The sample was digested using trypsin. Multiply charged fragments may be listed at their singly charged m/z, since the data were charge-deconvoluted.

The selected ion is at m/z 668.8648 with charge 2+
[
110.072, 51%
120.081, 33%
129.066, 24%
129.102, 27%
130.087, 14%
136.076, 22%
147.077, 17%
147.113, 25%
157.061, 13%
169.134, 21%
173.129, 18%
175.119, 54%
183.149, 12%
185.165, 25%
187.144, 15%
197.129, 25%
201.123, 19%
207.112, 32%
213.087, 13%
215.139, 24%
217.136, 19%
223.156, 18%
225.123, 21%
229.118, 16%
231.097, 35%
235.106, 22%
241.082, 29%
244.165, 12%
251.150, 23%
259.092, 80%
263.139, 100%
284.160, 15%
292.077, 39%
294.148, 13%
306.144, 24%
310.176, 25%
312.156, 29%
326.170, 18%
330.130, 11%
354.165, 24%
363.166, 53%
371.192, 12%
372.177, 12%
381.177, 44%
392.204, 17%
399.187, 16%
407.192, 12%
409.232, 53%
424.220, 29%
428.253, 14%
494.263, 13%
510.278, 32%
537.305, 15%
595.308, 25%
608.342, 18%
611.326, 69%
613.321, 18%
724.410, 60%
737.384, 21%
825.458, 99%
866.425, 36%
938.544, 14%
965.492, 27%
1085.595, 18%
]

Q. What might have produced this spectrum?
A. [Gln->pyro-Glu]-QLSSLTLTTPHR (0.99)

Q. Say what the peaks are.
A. 110.072 = imm. H, 175.119 = y(1), 197.129 = a(2), 207.112 = b(2)-H2O, 225.123 = b(2), 284.160 = a(3), 294.148 = b(3)-H2O, 312.156 = b(3), 371.192 = a(4), 381.177 = b(4)-H2O, 392.204 = y(3)-NH3, 399.187 = b(4), 409.232 = y(3), 494.263 = b(5)-H2O, 510.278 = y(4), 595.308 = b(6)-H2O, 611.326 = y(5), 613.321 = b(6), 724.410 = y(6), 825.458 = y(7), 938.544 = y(8)

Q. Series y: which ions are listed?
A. y1, y3, y4, y5, y6, y7 and y8.

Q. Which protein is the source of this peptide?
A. Large ribosomal subunit protein mL42 (SFRICE_009326, A0A2H1X136, Spodoptera frugiperda), residues 83 to 94.

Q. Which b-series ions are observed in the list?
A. b2, b3, b4 and b6.